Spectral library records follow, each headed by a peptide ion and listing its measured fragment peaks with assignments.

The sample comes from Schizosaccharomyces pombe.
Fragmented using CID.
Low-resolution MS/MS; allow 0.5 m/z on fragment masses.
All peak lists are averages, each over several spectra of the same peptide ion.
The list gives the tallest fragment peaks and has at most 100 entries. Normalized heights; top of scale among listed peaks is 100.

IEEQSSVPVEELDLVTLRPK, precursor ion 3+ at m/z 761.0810
240.10 2
243.20 6 b2
244.30 4
258.30 2
344.30 2
372.40 5
477.30 3
495.30 5 y4-H2O
513.30 2 y4
568.80 4
587.40 6 b5
589.10 2
603.50 3
609.80 3
614.60 9 b11++ or y5
619.70 3
623.40 4
639.20 2
645.90 3
650.50 4
651.80 2
660.40 3
662.40 7
668.50 10
669.50 4
674.50 12 b6 or y18-H2O+++
678.90 5
680.70 7
683.50 5
685.70 4
698.20 3
705.50 6
707.40 4
708.30 9
712.00 9
713.60 6 y6
715.70 4
718.20 5
719.50 6
723.10 7
723.90 8
725.90 12
729.80 3
734.10 7
735.70 5
740.20 6
743.30 18
743.70 14
745.20 6
747.40 6
749.40 43
750.20 9
751.80 10
804.80 45 y14++
805.30 10
826.70 14 y7
827.50 5
848.10 64 y15++
849.10 12
866.20 3
871.50 3
874.10 5
882.40 7
891.70 85 y16++
892.80 10
904.30 10
926.00 2
931.40 2
933.50 3
937.40 2
941.40 5
943.10 3
946.80 29 y17-H2O++
947.70 14
955.80 27 y17++
956.60 7
995.10 3
1002.80 12
1010.90 18
1012.00 28
1013.00 2
1020.30 100 y18++
1021.10 23
1021.70 6
1027.60 4
1053.20 2
1068.60 7
1076.00 5
1083.90 8
1085.10 6
1090.60 4
1115.30 2
1192.70 2
1217.90 2
1265.60 9
1266.50 6
1312.70 2 y11
1335.50 3
Assignment confidence: 99%

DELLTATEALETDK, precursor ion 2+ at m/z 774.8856
245.10 11 b2
298.00 4
358.20 22 b3
363.20 23 y3
443.30 4 a4
456.30 6
471.20 21 b4
474.30 18 y4-H2O
492.30 67 y4
512.30 5
527.60 3
540.10 4
544.40 5 a5
554.40 6 b5-H2O
572.30 11 b5
573.30 6
587.40 9 y5-H2O or y11-H2O++
590.30 4
605.40 32 y5
614.50 4
625.40 16 b6-H2O
643.20 18 b6
643.90 21
652.80 8 y12++
658.40 4 y6-H2O
667.70 5
669.30 7
674.70 4
676.40 38 y6
678.40 6
708.30 9
710.40 4
711.30 13
713.40 5
717.20 6
721.90 11
722.60 8
725.20 9
726.40 11 b7-H2O
730.30 6
735.50 5
739.30 11
740.10 3
742.40 9
743.70 8
744.40 14 b7
747.70 7
748.50 4
750.00 6
752.60 4
754.30 6
757.00 67
757.70 12
758.60 3
759.40 6
760.40 6
762.00 16
762.90 9
766.10 100 parent-H2O++
766.40 34
787.40 5 y7-H2O
805.50 23 y7
837.40 6
843.50 3
855.40 16 b8-H2O
867.70 7
873.20 13
878.50 11
896.10 3
906.40 52 y8
907.50 9 y8 M+1
908.40 6
914.80 9
926.50 13 b9-H2O
941.40 4
944.40 24 b9
959.60 15
960.50 6
964.70 7
977.60 34 y9
990.60 10
992.20 7
1002.30 3
1021.30 9
1039.30 29
1057.40 50 b10
1058.40 10 b10 M+1
1060.60 20 y10-H2O
1061.50 4
1078.50 79 y10
1079.50 11 y10 M+1
1168.50 19 b11-H2O
1173.60 12 y11-H2O
1186.50 28 b11
1191.70 20 y11
1248.60 6
1287.50 11 b12
1304.70 10 y12
1384.60 4 b13-H2O
1402.50 11 b13
Assignment confidence: 99%

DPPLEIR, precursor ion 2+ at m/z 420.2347
125.10 2
136.10 1
167.10 3
175.10 2 y1
182.00 3
183.00 1
185.10 19 a2
186.20 1
196.10 4
211.20 1
213.00 16 b2
274.20 1
288.20 13 y2
289.30 1
292.10 2 b3-H2O
295.20 1
303.10 2
304.10 1
307.00 1
310.10 4 b3
314.20 48 y5++
314.80 6
315.60 1
320.20 4
329.70 2
340.30 1
346.10 1
362.70 13 y6++
363.40 2
371.60 1
374.20 1
375.00 1
375.90 2
380.20 1
381.30 2
384.10 1
385.10 13
385.90 1
389.00 1
390.10 4
393.60 2
394.30 2
397.10 2
397.90 1
399.40 4
402.90 8
405.30 2
406.70 2
408.20 2
408.90 2
411.30 27 parent-H2O++
413.70 21
472.30 2
499.20 1
517.40 2
520.20 5
522.50 1
530.30 8 y4
531.60 2
532.30 1
545.40 3
552.20 6 b5
577.20 1
581.50 1
609.50 2
614.40 1
627.40 100 y5
628.40 19 y5 M+1
629.60 1
658.30 10
659.40 2
665.40 2
725.50 1
726.30 1
Assignment confidence: 95%

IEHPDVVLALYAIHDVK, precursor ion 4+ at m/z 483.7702
185.20 4
228.20 5
246.20 32 y2
247.30 4
249.20 5
253.10 3
267.20 3
281.20 6
295.20 3
296.60 4
297.20 5
298.20 3
311.20 4
332.20 4
341.90 3
344.10 3
346.30 5
357.40 3
361.20 3 y3
366.20 3
373.00 4
380.30 10 b3
381.70 33 y10+++
383.00 5
395.80 14 b7++
397.20 3
403.00 3
414.70 4
423.40 20 y7++
424.40 3
429.80 3
431.30 3
437.30 7
438.40 9
439.30 3
440.30 3
441.30 3
448.50 5
449.10 6
452.50 17 b8++
453.10 4
461.40 3
462.30 4
465.30 15
466.30 15
472.10 4
473.80 9
474.80 9
488.00 5
498.30 7 y4
515.50 63 y9++
516.40 11
518.60 46 y14+++
519.30 5
530.50 4
544.60 14 b10++
545.50 3
559.50 3
563.20 7
564.10 8
569.40 3
572.10 100 y10++
572.90 11
592.30 4 b5
600.30 23
601.30 26
602.30 4
607.30 17 y16+++
611.30 9 y5
612.40 4 y5 M+1
621.60 13 y11++
622.50 5
626.10 5
654.60 4
661.40 5
664.30 8
671.20 6
672.10 3
677.40 4
682.50 13 y6
683.50 5 y6 M+1
691.40 30 b6
692.30 11 b6 M+1
713.40 17
714.40 6
777.30 5
784.40 11
785.40 5
786.30 3
790.40 32 b7
791.40 14 b7 M+1
845.50 6
846.50 3
861.50 4
897.50 7
898.50 4
903.60 6 b8
904.60 3 b8 M+1
974.50 9 b9
975.50 5 b9 M+1
Assignment confidence: 99%

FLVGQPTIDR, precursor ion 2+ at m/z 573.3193
175.20 2
233.20 19 a2
261.20 31 b2
285.20 5
290.20 3 y2
315.20 6
356.20 2
359.30 5
360.30 10 b3
365.20 1
389.20 3 a4
393.20 2
398.30 1
403.30 2
417.40 3
424.40 9
434.30 4
435.60 1
442.40 8
443.30 25 y8++
444.10 2
446.20 2
471.20 3
472.40 3
475.20 2
480.30 2
500.10 6
501.20 1
504.30 2 y4
505.40 2
510.20 2
517.30 5 a5
519.70 2
521.00 1
527.30 3 b5-H2O
528.30 15 b5-NH3
529.50 3
532.30 2
536.70 2
537.20 3
537.80 17
538.30 7
540.90 2
542.60 3
543.70 2
545.10 38 b5
546.50 11
547.20 5
548.70 2
550.10 3
550.40 4
552.30 6
553.80 9
555.20 17
556.10 7
557.30 3
558.70 2
559.40 2
561.00 8
561.80 4
563.20 11
564.20 23 parent-H2O++
583.40 2
585.50 2
601.30 100 y5
602.30 8 y5 M+1
628.90 1
659.40 1
672.60 5
689.50 2
690.30 2
701.60 6
702.30 3
703.50 2
705.30 2
707.30 2
711.30 2
712.50 2
719.80 1
720.80 2
729.20 22 y6
730.40 2
732.40 2
737.80 2
743.30 1
744.90 1
758.80 1
759.40 2
766.20 2
769.50 2
776.50 2
786.40 78 y7
787.50 8 y7 M+1
815.50 5
856.50 4 b8
867.30 1
868.40 3 y8-NH3
885.50 79 y8
886.50 10 y8 M+1
971.50 3 b9
Assignment confidence: 99%